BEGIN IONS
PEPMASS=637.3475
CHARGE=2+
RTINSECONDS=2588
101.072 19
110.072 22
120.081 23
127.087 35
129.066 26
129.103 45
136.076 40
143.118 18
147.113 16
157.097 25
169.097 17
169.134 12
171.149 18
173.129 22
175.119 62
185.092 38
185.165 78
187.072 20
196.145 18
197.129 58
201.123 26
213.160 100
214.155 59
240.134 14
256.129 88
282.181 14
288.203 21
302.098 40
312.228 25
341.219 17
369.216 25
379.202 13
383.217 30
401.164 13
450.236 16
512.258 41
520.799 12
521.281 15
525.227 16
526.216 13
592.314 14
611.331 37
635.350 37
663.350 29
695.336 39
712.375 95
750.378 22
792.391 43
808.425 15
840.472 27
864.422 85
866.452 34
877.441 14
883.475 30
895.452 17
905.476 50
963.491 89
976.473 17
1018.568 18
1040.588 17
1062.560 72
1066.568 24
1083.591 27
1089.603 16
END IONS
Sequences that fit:
- SPALLEAAAAMTK (99%)
Elemental formula: C55H96N14O18S
Mass error: +4.5 ppm
Explained intensity: 25%
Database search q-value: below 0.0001
Order not fixed by the main ion series: S1-P2, M11-T12
Ions assigned: 129.10 y1-H2O | 147.11 y1 | 157.10 a2 | 185.09 b2 | 256.13 b3 | 282.18 internal-PAL | 341.22 a4 | 369.22 b4 | 379.20 y3 | 450.24 y4 | 521.28 y5 | 592.31 y6 | 611.33 b6 | 663.35 y7 | 792.39 y8 | 905.48 y9 | 1018.57 y10 | 1089.60 y11
Likely co-fragmented peptide: VLVVNDAFELR [z=2] - 175.12 y1 | 213.16 b2 | 288.20 y2 | 312.23 b3 | 635.35 y5 | 750.38 y6 | 864.42 y7 | 963.49 y8 | 1062.56 y9

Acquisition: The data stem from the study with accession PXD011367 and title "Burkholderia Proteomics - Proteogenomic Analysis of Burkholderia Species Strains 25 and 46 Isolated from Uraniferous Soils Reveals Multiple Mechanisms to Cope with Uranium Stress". The sample comes from Burkholderia sp. H5.7(2011). Conditions of this sample: strain: SRS-46; genome: SAMN08567954; material: cells; treatment: untreated (no uranium); dose: 0 µM uranium; time: 1 day; medium: 4 M medium with 0.04% yeast extract. Cleavage enzyme: trypsin. Spectra were acquired on Q Exactive.